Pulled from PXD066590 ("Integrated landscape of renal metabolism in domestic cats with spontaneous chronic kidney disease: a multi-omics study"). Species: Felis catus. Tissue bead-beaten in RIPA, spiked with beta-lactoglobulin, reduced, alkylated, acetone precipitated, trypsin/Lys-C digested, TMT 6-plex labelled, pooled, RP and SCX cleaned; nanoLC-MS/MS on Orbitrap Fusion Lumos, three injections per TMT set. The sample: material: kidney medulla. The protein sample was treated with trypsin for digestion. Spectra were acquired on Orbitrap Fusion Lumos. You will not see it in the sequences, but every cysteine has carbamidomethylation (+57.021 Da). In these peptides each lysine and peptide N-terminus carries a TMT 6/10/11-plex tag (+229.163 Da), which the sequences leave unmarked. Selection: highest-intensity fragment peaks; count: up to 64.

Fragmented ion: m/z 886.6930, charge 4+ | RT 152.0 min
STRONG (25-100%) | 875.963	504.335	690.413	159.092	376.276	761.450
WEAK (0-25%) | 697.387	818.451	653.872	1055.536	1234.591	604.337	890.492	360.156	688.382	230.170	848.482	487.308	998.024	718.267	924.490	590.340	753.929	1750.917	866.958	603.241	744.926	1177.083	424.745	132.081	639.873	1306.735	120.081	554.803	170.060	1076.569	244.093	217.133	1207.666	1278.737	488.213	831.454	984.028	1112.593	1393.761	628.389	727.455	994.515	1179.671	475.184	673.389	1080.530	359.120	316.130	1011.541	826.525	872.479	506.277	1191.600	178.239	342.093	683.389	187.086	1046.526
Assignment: SFIRDYPVVSIEDPFDQDDWEAWQK
How sure: 99%
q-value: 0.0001
Protein match: phosphopyruvate hydratase (ENO1, A0ABI8AHC4)
Position in protein: 282-306
Order not shown by the fragments: S1-D5, Q17-D18
What each peak is: b13++ 875.96, y2 504.34, y3 690.41, immonium W 159.09, y1 376.28, y4 761.45, b10++ 697.39, b12++ 818.45, b9++ 653.87, b16++ 1055.54, b19++ 1234.59, b8++ 604.34, y5 890.49, int DPF 360.16, b10-H2O++ 688.38, whole tag 230.17, b5 848.48, y2-NH3 487.31, b15++ 998.02, int PFDQDD 718.27, b14++ 924.49, b11++ 753.93, b13 1750.92, b13-H2O++ 866.96, int PFDQD 603.24, b11-H2O++ 744.93, b18++ 1177.08, b5++ 424.75, b9 1306.74, immonium F 120.08, b7++ 554.80, y6 1076.57, int DQ 244.09, b8 1207.67, a9 1278.74, int PFDQ 488.21, b5-NH3 831.45, b10 1393.76, b6-NH3 994.52, a8 1179.67, int DPFD 475.18, y3-NH3 673.39, int DQD 359.12, int WE 316.13, b6 1011.54, y5-H2O 872.48, b6++ 506.28, y7 1191.60, b16-H2O++ 1046.53